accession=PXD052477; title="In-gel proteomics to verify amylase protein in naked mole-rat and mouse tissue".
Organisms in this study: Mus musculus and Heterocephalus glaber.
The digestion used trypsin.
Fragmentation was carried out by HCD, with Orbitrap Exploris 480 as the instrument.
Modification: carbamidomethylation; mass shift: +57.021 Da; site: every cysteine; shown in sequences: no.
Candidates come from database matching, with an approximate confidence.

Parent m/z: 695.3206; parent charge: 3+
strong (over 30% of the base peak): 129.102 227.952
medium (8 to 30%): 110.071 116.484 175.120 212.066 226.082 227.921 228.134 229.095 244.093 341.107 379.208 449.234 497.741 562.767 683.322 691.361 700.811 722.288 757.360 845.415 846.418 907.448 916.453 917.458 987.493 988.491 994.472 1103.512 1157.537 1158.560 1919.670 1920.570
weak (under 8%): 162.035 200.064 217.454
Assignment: NNENVINEYSSELEHHR
Confidence: 0.99
Modified residues: none
Theoretical neutral mass: 2082.9355 Da
Precursor error: +2.1 ppm
Share of listed intensity explained: 31%
Observed mass: 2082.940 Da
Order not shown by the fragments: E3-V5, N7-E8, S11-E12, L13-E14
Annotation:
994.472: y8
757.360: y12^2+
700.811: y11^2+
907.448: y7
1157.537: y9
449.234: y3
175.120: y1
341.107: b3-NH3
691.361: y5
229.095: b2
110.071: imm(H)
497.741: y8^2+
212.066: b2-NH3